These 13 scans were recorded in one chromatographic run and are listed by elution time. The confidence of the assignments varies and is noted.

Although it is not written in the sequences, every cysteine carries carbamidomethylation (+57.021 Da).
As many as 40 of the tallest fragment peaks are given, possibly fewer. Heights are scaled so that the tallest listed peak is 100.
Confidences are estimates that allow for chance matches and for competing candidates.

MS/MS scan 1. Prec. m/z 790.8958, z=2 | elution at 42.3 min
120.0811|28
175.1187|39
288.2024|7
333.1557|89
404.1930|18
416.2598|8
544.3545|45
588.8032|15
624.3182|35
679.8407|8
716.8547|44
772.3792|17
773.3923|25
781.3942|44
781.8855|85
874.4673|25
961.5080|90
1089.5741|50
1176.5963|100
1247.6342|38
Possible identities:
1) FGQASQSNTDKQLR as its M+1 isotope: strong, 95%
Explained intensity: 95%
Interpreted peaks: 120.0811 imm(F), 175.1187 y(1), 288.2024 y(2), 333.1557 b(3), 404.1930 b(4), 416.2598 y(3), 544.3545 y(4), 588.8032 y(10)++, 624.3182 y(11)++, 679.8407 y(12)-NH3++, 716.8547 y(13)++, 781.3942 precursor-H2O++, 781.8855 precursor-NH3++, 874.4673 y(7), 961.5080 y(8), 1089.5741 y(9), 1176.5963 y(10), 1247.6342 y(11)

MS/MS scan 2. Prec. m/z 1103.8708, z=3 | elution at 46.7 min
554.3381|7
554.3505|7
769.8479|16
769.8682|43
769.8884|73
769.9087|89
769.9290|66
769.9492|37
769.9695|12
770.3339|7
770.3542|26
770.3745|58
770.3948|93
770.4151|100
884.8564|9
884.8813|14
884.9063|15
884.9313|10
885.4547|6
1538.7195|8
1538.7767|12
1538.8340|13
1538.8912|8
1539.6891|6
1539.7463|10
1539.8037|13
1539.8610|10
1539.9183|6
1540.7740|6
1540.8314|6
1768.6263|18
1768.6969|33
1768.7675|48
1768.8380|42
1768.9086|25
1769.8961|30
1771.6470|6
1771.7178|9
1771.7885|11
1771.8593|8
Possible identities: none found

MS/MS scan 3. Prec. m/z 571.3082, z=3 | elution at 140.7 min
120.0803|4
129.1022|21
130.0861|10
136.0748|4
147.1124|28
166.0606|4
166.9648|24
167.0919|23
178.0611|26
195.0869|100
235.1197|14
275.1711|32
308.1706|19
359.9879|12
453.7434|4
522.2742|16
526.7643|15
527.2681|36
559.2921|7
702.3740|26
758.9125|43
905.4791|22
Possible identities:
1) GHLWNLRYPLADGAK as its M+1 isotope: strong, 90%
Explained intensity: 63%
Interpreted peaks: 129.1022 y(1)-H2O, 130.0861 y(1)-NH3, 136.0748 imm(Y), 147.1124 y(1), 167.0919 a(2), 195.0869 b(2), 275.1711 y(3), 308.1706 b(3), 702.3740 y(12)++, 758.9125 y(13)++

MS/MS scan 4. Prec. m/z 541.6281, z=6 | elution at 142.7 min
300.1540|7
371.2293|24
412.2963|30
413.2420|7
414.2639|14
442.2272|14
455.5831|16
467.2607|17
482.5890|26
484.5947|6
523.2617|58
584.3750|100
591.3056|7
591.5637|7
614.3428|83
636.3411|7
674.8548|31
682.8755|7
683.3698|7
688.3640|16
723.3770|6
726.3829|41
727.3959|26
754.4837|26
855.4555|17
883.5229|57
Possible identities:
1) KLGLPSTANSGGVHNLFVSHGVEDQAALIRR as its M+1 isotope: very weak, 30%
2) KLGLPSTANAGGVHNLYVSHGVEDQAALIRR as its M+1 isotope: very weak, 25%
3) anything else: weak, 45%
Another sequence also explains some of the peaks.
Interpreted peaks (first sequence): 412.2963 b(4), 414.2639 y(7)++, 455.5831 y(12)+++, 484.5947 y(13)+++, 614.3428 y(11)++, 682.8755 y(12)++, 726.3829 y(13)++

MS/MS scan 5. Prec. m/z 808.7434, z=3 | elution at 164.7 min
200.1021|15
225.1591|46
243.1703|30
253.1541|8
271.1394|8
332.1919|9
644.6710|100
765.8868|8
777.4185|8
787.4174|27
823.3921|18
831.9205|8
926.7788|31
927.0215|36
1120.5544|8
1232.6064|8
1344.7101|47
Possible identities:
1) IFDDIRPGFTRPDDVEFVAGR as its M+2 isotope: weak, 60%
2) anything else: weak, 40%
Interpreted peaks: 765.8868 b(13)++, 777.4185 y(7), 823.3921 b(14)++, 831.9205 y(15)++

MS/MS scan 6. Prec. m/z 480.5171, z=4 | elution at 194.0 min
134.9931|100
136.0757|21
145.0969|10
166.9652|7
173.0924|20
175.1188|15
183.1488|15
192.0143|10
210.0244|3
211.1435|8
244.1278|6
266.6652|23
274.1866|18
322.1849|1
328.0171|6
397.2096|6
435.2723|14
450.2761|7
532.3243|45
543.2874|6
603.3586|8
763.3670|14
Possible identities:
1) TAAVAKEETFGPLAPLFR as its M+1 isotope: strong, 90%
Explained intensity: 39%
Interpreted peaks: 145.0969 a(2), 173.0924 b(2), 175.1188 y(1), 244.1278 b(3), 266.6652 y(4)++, 322.1849 y(2), 435.2723 y(3), 532.3243 y(4), 603.3586 y(5)

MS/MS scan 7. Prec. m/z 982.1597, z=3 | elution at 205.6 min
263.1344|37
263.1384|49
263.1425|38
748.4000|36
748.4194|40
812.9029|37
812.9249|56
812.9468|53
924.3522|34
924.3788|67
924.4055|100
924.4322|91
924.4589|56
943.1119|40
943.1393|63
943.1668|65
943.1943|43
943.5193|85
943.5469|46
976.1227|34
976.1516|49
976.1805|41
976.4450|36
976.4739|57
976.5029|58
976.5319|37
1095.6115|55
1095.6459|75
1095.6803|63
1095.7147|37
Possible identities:
1) DRLMEQLYPGDEERDPNVIEVLVGR as its M+2 isotope: weak, 60%
2) anything else: weak, 40%
Interpreted peaks: 748.4194 y(13)++, 812.9468 y(14)++, 924.4055 b(15)++, 1095.6459 y(10)

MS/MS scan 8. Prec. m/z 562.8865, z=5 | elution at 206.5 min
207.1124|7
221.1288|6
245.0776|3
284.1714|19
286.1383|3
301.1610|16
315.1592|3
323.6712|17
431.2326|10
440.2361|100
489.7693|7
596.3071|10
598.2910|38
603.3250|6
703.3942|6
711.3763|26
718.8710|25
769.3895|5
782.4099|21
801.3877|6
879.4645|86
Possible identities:
1) MKDWLDEIKWNSDGLVPAIAQDHK as its M+1 isotope: weak, 60%
2) MKDWLDEIKWDSDGLVPAIAQDHK: very weak, 30%
3) anything else: very weak, 10%
Another sequence also explains some of the peaks.
Interpreted peaks (first sequence): 245.0776 internal DE, 284.1714 y(2), 286.1383 internal DGL, 431.2326 y(8)-H2O++, 440.2361 y(8)++, 489.7693 y(9)++, 598.2910 y(5), 711.3763 y(6), 782.4099 y(7), 879.4645 y(8)

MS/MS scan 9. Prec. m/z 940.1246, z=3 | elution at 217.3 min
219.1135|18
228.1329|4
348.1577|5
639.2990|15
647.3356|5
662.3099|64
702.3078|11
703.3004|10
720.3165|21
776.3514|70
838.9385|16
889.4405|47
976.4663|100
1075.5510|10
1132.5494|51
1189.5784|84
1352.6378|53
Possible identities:
1) EYAENLPLTTYAVYGGVSINPQMMR as its M+1 isotope: strong, 90%
Explained intensity: 87%
Interpreted peaks: 228.1329 internal NL, 647.3356 internal PLTTYA, 662.3099 y(5), 702.3078 b(6)-H2O, 720.3165 b(6), 776.3514 y(6), 889.4405 y(7), 976.4663 y(8), 1132.5494 b(10), 1189.5784 y(11), 1352.6378 y(12)

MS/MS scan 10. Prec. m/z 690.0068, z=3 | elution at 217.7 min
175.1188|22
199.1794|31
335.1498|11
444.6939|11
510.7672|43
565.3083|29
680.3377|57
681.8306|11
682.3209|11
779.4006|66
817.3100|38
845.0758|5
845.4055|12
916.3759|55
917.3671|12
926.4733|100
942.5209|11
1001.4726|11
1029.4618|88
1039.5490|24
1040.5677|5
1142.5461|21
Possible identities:
1) FRDEGN[Ammonia-loss]DVLLFVDNIYR: moderate, 65%
2) anything else: very weak, 35%
Interpreted peaks: 175.1188 y(1), 565.3083 y(4), 680.3377 y(5), 779.4006 y(6), 817.3100 b(7), 916.3759 b(8), 926.4733 y(7), 1001.4726 a(9), 1029.4618 b(9), 1039.5490 y(8), 1142.5461 b(10)

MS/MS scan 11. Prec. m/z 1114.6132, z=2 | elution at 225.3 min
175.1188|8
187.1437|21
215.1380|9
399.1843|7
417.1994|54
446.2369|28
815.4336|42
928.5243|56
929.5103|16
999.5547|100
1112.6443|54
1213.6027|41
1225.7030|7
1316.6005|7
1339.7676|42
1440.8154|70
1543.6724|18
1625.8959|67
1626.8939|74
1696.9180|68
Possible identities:
1) TISDIAGQTNLLALNAAIEAAR as its M+2 isotope: very strong, 99%
Explained intensity: 90%
Interpreted peaks: 175.1188 y(1), 187.1437 a(2), 215.1380 b(2), 399.1843 b(4)-H2O, 417.1994 b(4), 446.2369 y(4), 815.4336 y(8), 928.5243 y(9), 999.5547 y(10), 1112.6443 y(11), 1225.7030 y(12), 1339.7676 y(13), 1440.8154 y(14), 1625.8959 y(16), 1626.8939 y(16) M+1, 1696.9180 y(17)

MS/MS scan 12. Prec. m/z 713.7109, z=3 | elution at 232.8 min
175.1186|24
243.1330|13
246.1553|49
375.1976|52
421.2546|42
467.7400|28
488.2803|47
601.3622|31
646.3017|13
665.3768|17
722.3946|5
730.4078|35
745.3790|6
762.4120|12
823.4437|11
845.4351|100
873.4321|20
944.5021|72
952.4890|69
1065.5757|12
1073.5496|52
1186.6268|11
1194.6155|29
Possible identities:
1) HLGLPFGTELEVDELLEAR as its M+1 isotope: very strong, 99%
Explained intensity: 93%
Interpreted peaks: 175.1186 y(1), 243.1330 internal EL, 246.1553 y(2), 375.1976 y(3), 421.2546 b(4), 467.7400 b(9)-H2O++, 488.2803 y(4), 601.3622 y(5), 665.3768 b(6), 722.3946 b(7), 730.4078 y(6), 823.4437 b(8), 845.4351 y(7), 944.5021 y(8), 952.4890 b(9), 1065.5757 b(10), 1073.5496 y(9), 1186.6268 y(10), 1194.6155 b(11)

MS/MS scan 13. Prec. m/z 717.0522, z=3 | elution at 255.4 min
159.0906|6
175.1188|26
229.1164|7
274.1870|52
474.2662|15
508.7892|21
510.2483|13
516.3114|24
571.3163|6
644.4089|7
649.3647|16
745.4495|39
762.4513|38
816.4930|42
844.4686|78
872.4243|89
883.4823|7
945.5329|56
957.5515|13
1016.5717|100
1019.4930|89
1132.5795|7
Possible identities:
1) ARETLWDFIAEATKLEVR as its M+1 isotope: very strong, 99%
Explained intensity: 78%
Interpreted peaks: 159.0906 imm(W), 175.1188 y(1), 229.1164 internal EV, 274.1870 y(2), 508.7892 y(9)++, 510.2483 b(8)++, 516.3114 y(4), 571.3163 b(5), 644.4089 y(5), 745.4495 y(6), 816.4930 y(7), 872.4243 b(7), 945.5329 y(8), 1016.5717 y(9), 1019.4930 b(8), 1132.5795 b(9)

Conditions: The specimen is from Pseudomonas putida KT2440. The sample: strain: PaW85 (KT2440 isogenic); material: whole cells; genotype: wild type; medium: M9 glucose + casamino acids; time: mid-log phase. Peptides were generated by digestion with trypsin. Instrument | LTQ Orbitrap XL.